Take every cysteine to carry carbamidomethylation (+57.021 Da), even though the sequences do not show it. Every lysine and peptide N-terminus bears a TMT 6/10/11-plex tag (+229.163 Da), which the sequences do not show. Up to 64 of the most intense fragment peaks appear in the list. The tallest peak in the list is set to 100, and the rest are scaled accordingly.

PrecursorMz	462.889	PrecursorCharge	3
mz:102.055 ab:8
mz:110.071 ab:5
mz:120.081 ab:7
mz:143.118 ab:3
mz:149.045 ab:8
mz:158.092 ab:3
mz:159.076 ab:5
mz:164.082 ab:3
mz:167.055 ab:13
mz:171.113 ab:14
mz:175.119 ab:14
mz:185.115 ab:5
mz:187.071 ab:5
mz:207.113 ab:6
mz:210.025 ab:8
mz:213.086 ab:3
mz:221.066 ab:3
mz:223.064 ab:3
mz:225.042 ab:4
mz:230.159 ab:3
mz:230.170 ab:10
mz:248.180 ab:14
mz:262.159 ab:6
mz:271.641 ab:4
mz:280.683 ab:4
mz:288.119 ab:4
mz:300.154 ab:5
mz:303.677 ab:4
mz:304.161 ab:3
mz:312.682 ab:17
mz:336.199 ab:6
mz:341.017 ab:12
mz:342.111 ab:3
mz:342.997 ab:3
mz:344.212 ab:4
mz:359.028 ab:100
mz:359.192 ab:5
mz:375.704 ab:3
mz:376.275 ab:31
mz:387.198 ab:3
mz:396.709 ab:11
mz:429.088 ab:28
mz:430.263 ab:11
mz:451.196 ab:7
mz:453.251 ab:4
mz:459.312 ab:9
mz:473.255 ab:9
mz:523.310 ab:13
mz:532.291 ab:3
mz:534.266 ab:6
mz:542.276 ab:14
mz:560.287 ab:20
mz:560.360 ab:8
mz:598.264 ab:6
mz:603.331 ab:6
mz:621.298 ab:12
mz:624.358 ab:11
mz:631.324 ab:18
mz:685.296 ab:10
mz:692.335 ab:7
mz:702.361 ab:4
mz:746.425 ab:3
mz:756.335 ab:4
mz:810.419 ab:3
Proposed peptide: GGESAASFM(ox)ER
Assignment confidence: secure, 99%
Close rivals: n/a
PTMs: oxidation on M9
Bond coverage: 9 of 10
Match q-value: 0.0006
From protein: Tryptophan synthase alpha chain (trpA, A0ABX6NH40)
Taxon: Oceanidesulfovibrio marinus
Peak annotations: 560.29 = b4, 631.32 = b5, 542.28 = b4-H2O, 175.12 = y1, 621.30 = y5-CH4SO, 230.17 = tag ion, 685.30 = y5, 473.26 = b3, 102.06 = Imm-E, 692.34 = y6-CH4SO, 451.20 = y3, 120.08 = Imm-F, 603.33 = a5, 598.26 = y4, 534.27 = y4-CH4SO, 344.21 = b2, 702.36 = b6, 288.12 = ESA internal, 756.34 = y6, 387.20 = y3-CH4SO, 304.16 = y2, 158.09 = y1-NH3, 532.29 = a4

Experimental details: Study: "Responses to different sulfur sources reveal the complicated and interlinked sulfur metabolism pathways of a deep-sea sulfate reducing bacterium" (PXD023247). organism=Oceanidesulfovibrio marinus. Recorded for this sample: run type: fraction series; strain: CS1; material: cells. Protein cleavage by trypsin. Recorded with HCD fragmentation (instrument: Q Exactive Plus).